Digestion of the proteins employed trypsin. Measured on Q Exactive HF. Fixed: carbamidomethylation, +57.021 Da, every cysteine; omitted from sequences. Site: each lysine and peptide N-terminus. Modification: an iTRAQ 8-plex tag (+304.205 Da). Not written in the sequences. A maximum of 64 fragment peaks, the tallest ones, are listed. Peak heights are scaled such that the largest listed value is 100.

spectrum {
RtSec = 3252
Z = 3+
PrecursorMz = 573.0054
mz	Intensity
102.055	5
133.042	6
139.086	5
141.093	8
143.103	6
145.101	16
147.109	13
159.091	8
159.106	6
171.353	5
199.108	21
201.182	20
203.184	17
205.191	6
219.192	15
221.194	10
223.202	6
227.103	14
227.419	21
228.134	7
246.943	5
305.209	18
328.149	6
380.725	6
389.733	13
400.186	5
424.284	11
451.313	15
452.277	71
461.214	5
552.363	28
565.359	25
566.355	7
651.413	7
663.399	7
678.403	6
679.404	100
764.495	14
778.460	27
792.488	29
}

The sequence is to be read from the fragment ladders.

Charge 3+ and m/z 573.0054 put the neutral mass of the precursor at 1715.994 Da.

Reading the y ions from the C-terminus, with water plus a proton (19.018) as the start:
y1 451.313: +432.295 = K(+304.21)
y2 552.363: +101.050 = T
y4 778.460: +226.097 = a gap consistent with E + P
From the end of the y ladder to the whole peptide (MH+): 938.54 = an unresolved gap

b series, reading in from the N-terminus, initial value a proton (1.007):
b1 452.277: +451.270 = F with the terminal +304.21
b2 565.359: +113.082 = L/I
b3 679.404: +114.045 = N
b4 792.488: +113.084 = L/I

From b 792.488, y 778.460 and the neutral mass: 147.06 = F

The steps fix FLNLF[226.097 Da]TK, where a mass stands for residues that they leave open. Read L as L or I.

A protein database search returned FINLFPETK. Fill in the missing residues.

226.097 = PE (calculated 226.095)
Total: 1716.007 Da calculated, 1715.994 Da from the precursor.

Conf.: 99%
Labelled peaks:
102.055 Imm-E
199.108 PE-CO internal
227.103 PE internal
228.134 IN internal
305.209 cleaved tag
328.149 PET internal
380.725 y4-H2O++
389.733 y4++
424.284 a1+
451.313 y1+
452.277 b1+
552.363 y2+
565.359 b2+
651.413 a3+
663.399 y3-H2O+
679.404 b3+
764.495 a4+
778.460 y4+
792.488 b4+